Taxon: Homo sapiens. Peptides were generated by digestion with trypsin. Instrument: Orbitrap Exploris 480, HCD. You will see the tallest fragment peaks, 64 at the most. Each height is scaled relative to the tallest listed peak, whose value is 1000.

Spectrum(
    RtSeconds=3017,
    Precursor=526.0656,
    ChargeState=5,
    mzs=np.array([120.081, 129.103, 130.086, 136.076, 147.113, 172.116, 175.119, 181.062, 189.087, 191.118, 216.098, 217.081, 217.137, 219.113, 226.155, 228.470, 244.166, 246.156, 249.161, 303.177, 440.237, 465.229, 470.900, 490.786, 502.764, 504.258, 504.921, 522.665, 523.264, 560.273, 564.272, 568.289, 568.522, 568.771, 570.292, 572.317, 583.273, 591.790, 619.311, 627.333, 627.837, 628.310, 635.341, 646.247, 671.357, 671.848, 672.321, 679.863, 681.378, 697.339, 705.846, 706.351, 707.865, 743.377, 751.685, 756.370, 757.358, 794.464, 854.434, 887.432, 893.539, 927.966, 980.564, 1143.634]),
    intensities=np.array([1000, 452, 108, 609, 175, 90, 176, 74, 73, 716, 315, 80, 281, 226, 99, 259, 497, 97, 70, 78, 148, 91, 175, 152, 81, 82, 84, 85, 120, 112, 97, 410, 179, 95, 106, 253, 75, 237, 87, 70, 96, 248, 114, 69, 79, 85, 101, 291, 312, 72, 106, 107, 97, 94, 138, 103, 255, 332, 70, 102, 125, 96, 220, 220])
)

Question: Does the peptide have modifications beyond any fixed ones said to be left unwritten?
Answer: No modification to report.

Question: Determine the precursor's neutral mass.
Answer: From (m/z − 1.00728) × 5 we get 2625.292 Da.

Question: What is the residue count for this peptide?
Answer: The peptide is 21 residues long.

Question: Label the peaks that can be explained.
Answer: 147.113 -> y1; 244.166 -> y2; 635.341 -> y5; 628.310 -> b5; 523.264 -> b8++; 591.790 -> b9++; 705.846 -> b11++; 470.900 -> b11+++; 756.370 -> b12++; 927.966 -> b15++; 757.358 -> b18+++; 129.103 -> y1-H2O; 130.086 -> y1-NH3; 226.155 -> y2-H2O; 583.273 -> b9-NH3++; 697.339 -> b11-NH3++; 854.434 -> b14-H2O++; 522.665 -> p-NH3^5; 120.081 -> immonium F; 136.076 -> immonium Y; 706.351 -> b11++ iso1

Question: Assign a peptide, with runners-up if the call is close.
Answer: QRVEDFNRHLDTLTEHYDIPK
Conf.: 99%
Lower-ranked matches: -

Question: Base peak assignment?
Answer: Ion: immonium F. m/z: 120.081. Corresponds to the immonium ion of phenylalanine.

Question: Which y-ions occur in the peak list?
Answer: y1, y2 and y5.

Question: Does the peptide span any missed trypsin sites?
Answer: The sequence shows 2: after R2 and R8.